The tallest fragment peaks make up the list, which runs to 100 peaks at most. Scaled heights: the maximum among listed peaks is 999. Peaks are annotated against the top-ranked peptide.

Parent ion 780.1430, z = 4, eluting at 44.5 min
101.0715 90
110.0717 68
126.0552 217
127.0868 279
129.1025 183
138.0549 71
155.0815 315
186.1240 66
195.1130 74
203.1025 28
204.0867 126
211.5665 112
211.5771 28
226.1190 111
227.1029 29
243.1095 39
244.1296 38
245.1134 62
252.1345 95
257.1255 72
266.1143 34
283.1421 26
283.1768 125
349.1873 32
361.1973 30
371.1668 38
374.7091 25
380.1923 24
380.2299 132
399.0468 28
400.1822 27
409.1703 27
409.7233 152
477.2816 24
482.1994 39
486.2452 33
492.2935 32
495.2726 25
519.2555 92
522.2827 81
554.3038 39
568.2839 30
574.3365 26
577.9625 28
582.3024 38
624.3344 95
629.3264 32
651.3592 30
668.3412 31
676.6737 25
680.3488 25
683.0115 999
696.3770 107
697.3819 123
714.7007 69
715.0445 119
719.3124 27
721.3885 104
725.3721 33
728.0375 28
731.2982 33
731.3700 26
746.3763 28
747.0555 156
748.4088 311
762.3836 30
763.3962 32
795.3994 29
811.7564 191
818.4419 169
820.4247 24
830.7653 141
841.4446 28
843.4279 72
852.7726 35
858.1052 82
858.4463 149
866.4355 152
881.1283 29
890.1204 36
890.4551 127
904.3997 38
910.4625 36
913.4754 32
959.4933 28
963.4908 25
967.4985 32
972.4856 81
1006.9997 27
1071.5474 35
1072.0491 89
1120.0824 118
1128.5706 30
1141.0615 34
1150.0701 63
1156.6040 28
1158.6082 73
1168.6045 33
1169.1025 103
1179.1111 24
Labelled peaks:
- y5, 554.3038
- y6 +P, 651.3592
- y7 +P, 748.4088
- y7++, 374.7091
- y14++, 725.3721
- y17++ +PQG, 866.4355
- y17+++, 577.9625
- y21++, 1071.5474
- y21+++, 714.7007
- y22++ +P, 1120.0824
- y22+++, 747.0555
- y23++ +P, 1168.6045
- y24+++ +P, 811.7564
- y25+++ +G, 830.7653
- b3 +GGQ, 243.1095
- b4 +Q, 371.1668
- y13-NH3++, 668.3412
- b5-NH3, 482.1994
- int GPP, 252.1345
- int QGP, 283.1421
- int GKP, 283.1768
- int GPPP, 349.1873
- int QGPP, 380.1923
- imm Q, 101.0715
- imm H, 110.0717
- y21++ 13C, 1072.0491
- y23++ 13C, 1169.1025
Peptide matches: {"GGQQQQGPPPPQGKPQGPPQQGGHPPPPQGR isolated at M+1": "speculative", "GGQQQ[Deamidated]QGPPPPQGKPQGPPQQGGHPPPPQGR": "speculative", "GGQQQQ[Deamidated]GPPPPQGKPQGPPQQGGHPPPPQGR": "speculative"}

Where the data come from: Sample from Homo sapiens. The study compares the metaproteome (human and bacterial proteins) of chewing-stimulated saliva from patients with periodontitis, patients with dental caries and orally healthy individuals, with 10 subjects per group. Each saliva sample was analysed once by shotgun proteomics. Conditions of this sample: material: stimulated saliva; extract: LysC and trypsin digest; method: nano-LC C18 reversed phase, Q Exactive HF, top12 DDA HCD. The peptide ions were fragmented by HCD.